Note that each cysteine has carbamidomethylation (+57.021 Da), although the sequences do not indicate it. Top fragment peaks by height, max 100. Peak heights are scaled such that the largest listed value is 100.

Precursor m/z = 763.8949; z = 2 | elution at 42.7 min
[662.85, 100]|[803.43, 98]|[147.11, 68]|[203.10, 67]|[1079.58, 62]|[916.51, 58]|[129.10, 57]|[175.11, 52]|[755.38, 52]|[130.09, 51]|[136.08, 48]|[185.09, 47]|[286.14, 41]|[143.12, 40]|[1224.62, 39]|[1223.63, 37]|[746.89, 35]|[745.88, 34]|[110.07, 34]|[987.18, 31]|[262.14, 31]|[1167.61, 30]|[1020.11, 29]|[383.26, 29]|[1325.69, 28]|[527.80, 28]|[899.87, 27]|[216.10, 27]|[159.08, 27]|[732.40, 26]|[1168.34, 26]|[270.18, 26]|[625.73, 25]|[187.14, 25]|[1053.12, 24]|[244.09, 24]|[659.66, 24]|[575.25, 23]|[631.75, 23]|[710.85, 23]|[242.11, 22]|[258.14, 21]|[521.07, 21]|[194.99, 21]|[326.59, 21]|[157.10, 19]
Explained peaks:
- y1, 147.11
- y2, 262.14
- y6, 732.40
- y7, 803.43
- y8, 916.51
- y9, 1079.58
- y11, 1223.63
- y12²⁺, 662.85
- b2, 203.10
- y1-H2O, 129.10
- y1-NH3, 130.09
- b2-H2O, 185.09
- b3-H2O, 286.14
- a2, 175.11
- prec-NH3²⁺, 755.38
- internal-TG, 159.08
- imm(Y), 136.08
Interpretation: TTTGSYIANRVTDK (99%)
Formula: C64H107N19O24 | Share of listed intensity explained: 54% | Protein: Proteasome subunit beta type-6 (Psmb6, Q60692) | Precursor neutral mass: 1525.775 Da | Order not shown by the fragments: G4-S5, N9-T12

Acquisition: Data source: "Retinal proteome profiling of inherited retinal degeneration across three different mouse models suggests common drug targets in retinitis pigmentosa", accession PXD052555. The sample material stems from Mus musculus. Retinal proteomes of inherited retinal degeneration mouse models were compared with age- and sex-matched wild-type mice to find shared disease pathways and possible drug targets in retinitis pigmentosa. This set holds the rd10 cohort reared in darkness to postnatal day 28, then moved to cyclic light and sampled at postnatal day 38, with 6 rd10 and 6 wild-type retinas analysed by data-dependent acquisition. Frozen retinas ground in liquid nitrogen, lysed in SDC buffer, reduced with TCEP, alkylated with chloroacetamide, digested with Lys-C and trypsin, desalted on C18; label-free DDA LC-MS/MS on Q Exactive, MaxQuant/MaxLFQ quantification. Sample conditions: material: retina; genotype: wild type; health: healthy; time: postnatal day 38; setting: dark rearing to postnatal day 28, then cyclic light rearing for 9 days; sex: female. The digest was prepared with trypsin. Peptides were fragmented with HCD and the spectra were recorded on Q Exactive.